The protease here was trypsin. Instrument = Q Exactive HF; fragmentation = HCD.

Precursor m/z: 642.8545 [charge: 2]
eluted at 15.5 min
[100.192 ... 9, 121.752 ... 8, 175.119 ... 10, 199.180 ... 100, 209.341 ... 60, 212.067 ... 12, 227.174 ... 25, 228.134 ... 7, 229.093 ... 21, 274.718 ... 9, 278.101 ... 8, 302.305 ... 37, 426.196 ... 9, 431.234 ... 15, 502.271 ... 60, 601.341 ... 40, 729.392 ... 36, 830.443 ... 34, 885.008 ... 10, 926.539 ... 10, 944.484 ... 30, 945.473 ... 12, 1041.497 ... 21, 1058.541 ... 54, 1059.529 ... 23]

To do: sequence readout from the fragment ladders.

Precursor m/z 642.8545 at 2+ works out to 1283.694 Da neutral mass.

y series, C-terminal residue first, counted from water plus a proton (19.018):
y1 175.119: +156.101 = R
y3 431.234: +256.115 = perhaps Q + Q
y4 502.271: +71.037 = A
y5 601.341: +99.070 = V
y6 729.392: +128.051 = Q
y7 830.443: +101.051 = T
y8 944.484: +114.041 = N
y9 1058.541: +114.057 = N
From the end of the y ladder to the whole peptide (MH+): 226.16 = perhaps L/I + L/I

Reading, N- to C-terminus: (226.16 Da)NNTQVA(256.115 Da)R (unresolved stretches are given as masses).

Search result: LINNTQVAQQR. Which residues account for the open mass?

LI weighs 226.168, for the gap of 226.16.
QQ weighs 256.117, for the gap of 256.115.
The peptide's calculated mass is 1283.695 Da.

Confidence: 0.99
Marked peaks:
175.119 → y1
199.180 → a2
227.174 → b2
228.134 → internal IN
229.093 → internal NN
431.234 → y3
502.271 → y4
601.341 → y5
729.392 → y6
830.443 → y7
944.484 → y8
1041.497 → y9-17
1058.541 → y9